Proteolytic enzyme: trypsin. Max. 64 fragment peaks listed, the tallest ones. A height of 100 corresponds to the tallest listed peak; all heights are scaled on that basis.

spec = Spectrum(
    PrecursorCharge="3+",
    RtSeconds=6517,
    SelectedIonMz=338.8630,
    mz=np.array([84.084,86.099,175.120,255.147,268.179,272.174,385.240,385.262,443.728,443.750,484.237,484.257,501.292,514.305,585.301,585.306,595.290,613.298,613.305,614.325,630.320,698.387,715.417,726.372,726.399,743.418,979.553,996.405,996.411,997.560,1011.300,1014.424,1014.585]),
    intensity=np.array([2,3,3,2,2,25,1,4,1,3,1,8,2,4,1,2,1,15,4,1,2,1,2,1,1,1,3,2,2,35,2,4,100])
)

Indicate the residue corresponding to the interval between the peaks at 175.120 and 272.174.
The gap is 97.054, which matches proline (P), residue mass 97.053.

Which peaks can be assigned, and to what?
* 175.120 = y1
* 272.174 = y2
* 385.262 = y3
* 514.305 = y4
* 443.750 = y7^2
* 501.292 = b4
* 630.320 = b5
* 743.418 = b6
* 255.147 = y2-NH3
* 268.179 = b2-NH3
* 484.257 = b4-NH3
* 613.298 = b5-NH3
* 726.372 = b6-NH3
* 715.417 = a6
* 1014.585 = precursor
* 84.084 = imm. K-NH3
* 86.099 = imm. L/I

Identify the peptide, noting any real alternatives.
{"KRTDELPR": 0.99}

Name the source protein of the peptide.
Fibronectin (fn1, Q91740), residues 2080 to 2087 (not unique: other genes encoding it, 3).